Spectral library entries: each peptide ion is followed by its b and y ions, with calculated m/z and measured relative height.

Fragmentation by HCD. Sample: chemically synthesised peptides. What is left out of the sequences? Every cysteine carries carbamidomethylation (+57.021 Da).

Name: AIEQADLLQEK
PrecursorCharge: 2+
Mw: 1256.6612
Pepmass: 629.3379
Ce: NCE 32
mz: [147.113,185.128,276.155,314.171,404.214,442.230,472.756,513.267,517.298,537.277,628.294,630.382,741.378,745.409,816.446,854.462,944.505,1073.547]
RelativeIntensity: [0.120,0.872,0.213,0.208,0.452,0.076,0.021,0.042,0.527,0.019,0.040,0.433,0.042,0.638,1.000,0.023,0.503,0.950]
ion: ["y1","b2","y2","b3","y3","b4","y8^2","b5","y4","y9^2","b6","y5","b7","y6","y7","b8","y8","y9"]

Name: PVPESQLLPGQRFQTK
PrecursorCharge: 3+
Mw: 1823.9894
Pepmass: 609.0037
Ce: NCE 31
mz: [147.113,197.128,248.160,481.264,523.287,537.806,594.348,638.314,658.378,679.389,701.894,751.398,766.415,807.447,814.941,864.469,864.476,864.483,961.521,961.535,1074.605,1187.690,1402.780]
RelativeIntensity: [0.017,0.228,0.033,0.118,0.005,0.035,0.031,0.009,0.027,0.007,0.261,0.029,0.112,0.005,1.000,0.062,0.062,0.062,0.565,0.565,0.086,0.028,0.015]
ion: ["y1","b2","y2","y8^2","y4","y9^2","y10^2","b6","y11^2","y5","y12^2","b7","y13^2","y6","y14^2","y7","y15^2","b8","y8","b9","y9","y10","y12"]

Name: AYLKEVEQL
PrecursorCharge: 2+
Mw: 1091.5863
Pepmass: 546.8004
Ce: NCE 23
mz: [132.102,235.108,260.160,348.192,389.203,417.224,429.750,476.287,481.253,488.271,511.282,605.329,617.314,704.398,745.409,833.440,858.493,961.499,1021.556]
RelativeIntensity: [0.436,0.573,0.243,0.146,0.078,0.152,0.030,0.018,0.766,0.021,0.045,0.075,0.036,0.420,0.267,1.000,0.692,0.806,0.020]
ion: ["y1","b2","y2","b3","y3","b7^2","y7^2","b4","b8^2","y4","y8^2","b5","y5","b6","y6","b7","y7","b8","y8"]

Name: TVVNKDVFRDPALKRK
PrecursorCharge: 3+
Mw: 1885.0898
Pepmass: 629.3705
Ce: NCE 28
mz: [147.113,201.123,300.192,356.745,414.235,530.301,565.843,587.814,615.378,657.357,672.891,712.483,736.938,793.960,843.494,1174.621]
RelativeIntensity: [0.113,0.409,0.058,0.177,0.023,0.031,0.100,0.190,0.229,0.042,0.241,0.253,0.167,0.500,1.000,0.047]
ion: ["y1","b2","b3","y6^2","b4","b9^2","y9^2","b10^2","y10^2","b6","y11^2","y6","y12^2","y13^2","y14^2","b10"]

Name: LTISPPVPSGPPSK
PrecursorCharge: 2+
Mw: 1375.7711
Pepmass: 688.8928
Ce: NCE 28
mz: [147.113,215.139,328.223,415.255,428.250,433.243,481.769,525.285,669.357,708.429,865.478,962.531,1049.563,1162.647]
RelativeIntensity: [0.104,0.240,0.032,0.216,0.043,0.037,1.000,0.144,0.221,0.028,0.221,0.785,0.333,0.069]
ion: ["y1","b2","b3","b4","y4","y9^2","y10^2","y11^2","y7","b7","y9","y10","y11","y12"]